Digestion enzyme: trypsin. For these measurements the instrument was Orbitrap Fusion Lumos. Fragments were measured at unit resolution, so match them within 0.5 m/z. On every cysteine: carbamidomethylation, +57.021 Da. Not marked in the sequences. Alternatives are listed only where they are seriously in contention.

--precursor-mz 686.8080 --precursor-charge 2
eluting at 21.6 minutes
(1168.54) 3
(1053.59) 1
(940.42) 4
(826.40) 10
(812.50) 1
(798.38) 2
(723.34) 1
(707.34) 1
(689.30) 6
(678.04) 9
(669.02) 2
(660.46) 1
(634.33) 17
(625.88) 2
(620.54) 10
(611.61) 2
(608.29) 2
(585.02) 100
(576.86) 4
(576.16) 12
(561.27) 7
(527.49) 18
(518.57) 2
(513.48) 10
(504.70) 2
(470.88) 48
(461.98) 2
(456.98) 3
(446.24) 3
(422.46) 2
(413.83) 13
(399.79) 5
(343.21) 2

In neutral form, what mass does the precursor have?
First m/z − 1.00728, then × 2: 1371.601 Da.

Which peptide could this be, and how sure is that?
RSSDDAGHNIDVS
Assignment confidence: high

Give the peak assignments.
413.83 b(8)²⁺, 446.24 b(4), 470.88 b(9)²⁺, 527.49 b(10)²⁺, 561.27 b(5), 585.02 b(11)²⁺, 634.33 b(12)²⁺, 678.04 precursor-H2O²⁺, 689.30 b(7), 723.34 y(7)-H2O, 826.40 b(8), 940.42 b(9), 1053.59 b(10), 1168.54 b(11)